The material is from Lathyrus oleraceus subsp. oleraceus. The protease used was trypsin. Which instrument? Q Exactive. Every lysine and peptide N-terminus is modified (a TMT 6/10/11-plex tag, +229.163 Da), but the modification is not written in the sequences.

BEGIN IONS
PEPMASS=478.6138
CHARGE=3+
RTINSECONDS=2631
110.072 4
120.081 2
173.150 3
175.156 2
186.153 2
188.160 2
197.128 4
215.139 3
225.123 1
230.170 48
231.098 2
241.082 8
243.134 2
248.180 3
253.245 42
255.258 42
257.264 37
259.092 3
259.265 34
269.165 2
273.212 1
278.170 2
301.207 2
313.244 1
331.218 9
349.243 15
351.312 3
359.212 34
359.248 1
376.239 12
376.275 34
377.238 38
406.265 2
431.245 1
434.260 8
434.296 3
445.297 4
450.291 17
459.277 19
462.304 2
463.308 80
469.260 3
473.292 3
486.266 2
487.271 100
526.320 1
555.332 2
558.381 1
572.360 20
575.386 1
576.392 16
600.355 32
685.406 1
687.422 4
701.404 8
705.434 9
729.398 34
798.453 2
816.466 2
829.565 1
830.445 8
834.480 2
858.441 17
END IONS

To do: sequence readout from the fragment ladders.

The precursor ion (m/z 478.6138, charge 3+) has a neutral mass of 1432.820 Da.

y series read C-terminus first; origin at water plus a proton (19.018):
y1 376.275: +357.257 = K(+229.16)
y2 463.308: +87.033 = S
y3 576.392: +113.084 = L/I
y4 705.434: +129.042 = E
y5 834.480: +129.046 = E
From the final y ion to the whole peptide (MH+): 599.35 = residues not identified by this step

b ions: N-terminus first, starting mass one proton (1.007):
b1 359.212: +358.205 = E with the terminal +229.16
b2 487.271: +128.059 = Q
b3 600.355: +113.084 = L/I
b4 729.398: +129.043 = E
b5 858.441: +129.043 = E
Beyond the last b ion, up to the whole peptide (MH+, less water): 557.38 = residues not identified by this step

The spectrum matches EQIEELSK, whose calculated mass is 1432.818 Da. The mass differences alone cannot distinguish L from I.

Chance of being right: 99%
Identified fragments:
487.271	b2
463.308	y2
230.170	whole tag
729.398	b4
376.275	y1
359.212	b1
600.355	b3
572.360	a3
459.277	a2
858.441	b5
576.392	y3
705.434	y4
331.218	a1
701.404	a4
830.445	a5
241.082	int(EE-18)
687.422	y4-18
445.297	y2-18
215.139	int(IE-28)
469.260	b2-18
259.092	int(EE)
834.480	y5
816.466	y5-18
231.098	int(EE-28)
243.134	int(IE)
558.381	y3-18
359.248	y1-17
225.123	int(IE-18)